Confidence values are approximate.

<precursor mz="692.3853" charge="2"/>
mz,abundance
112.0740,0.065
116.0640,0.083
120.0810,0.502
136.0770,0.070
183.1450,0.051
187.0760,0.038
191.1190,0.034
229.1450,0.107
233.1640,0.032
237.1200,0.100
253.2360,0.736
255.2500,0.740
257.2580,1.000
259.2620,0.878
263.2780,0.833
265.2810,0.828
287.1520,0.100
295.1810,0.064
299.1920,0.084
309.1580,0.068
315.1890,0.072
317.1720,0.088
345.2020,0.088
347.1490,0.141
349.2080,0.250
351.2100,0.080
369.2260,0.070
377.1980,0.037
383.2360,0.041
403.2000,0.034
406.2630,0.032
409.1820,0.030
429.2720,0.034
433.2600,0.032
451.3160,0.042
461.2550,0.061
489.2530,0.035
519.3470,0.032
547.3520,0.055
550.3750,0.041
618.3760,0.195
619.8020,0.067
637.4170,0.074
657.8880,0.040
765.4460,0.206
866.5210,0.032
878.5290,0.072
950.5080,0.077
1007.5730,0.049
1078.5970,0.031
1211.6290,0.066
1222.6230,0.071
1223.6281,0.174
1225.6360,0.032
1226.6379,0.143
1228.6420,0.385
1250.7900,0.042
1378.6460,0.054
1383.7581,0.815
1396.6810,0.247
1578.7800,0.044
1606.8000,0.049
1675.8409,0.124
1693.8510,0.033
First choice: (tmtpro)-ELAFLEAMR
Reliability: high, 90%
Runners-up: none in contention
PTMs: a TMTpro tag on the N-terminus; Molecular formula: C56[13C]7H103N13[15N]2O17S; Calculated mass: 1382.7553 Da; Precursor mass error: +0.6 ppm; Share of listed intensity explained: 19%; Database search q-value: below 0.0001; Measured neutral mass: 1382.756 Da; Order not fixed by the main ion series: L2-A3, M8-R9
Fragment annotation:
| m/z | ion |
|---|---|
| 120.0810 | F immonium |
| 377.1980 | y3 |
| 406.2630 | a1 |
| 519.3470 | a2 |
| 618.3760 | b3 |
| 765.4460 | b4 |
| 878.5290 | b5 |
| 950.5080 | y8 |
| 1007.5730 | b6 |
| 1078.5970 | b7 |
| 1383.7581 | p |

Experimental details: Organism: Cricetulus griseus. Conditions of this sample: run type: fraction series; strain: CHO-K1 GS; material: cells; extract: tryptic peptides, high pH reversed-phase fraction; fraction: fraction 3. Proteins were digested with trypsin. Spectra from timsTOF Pro.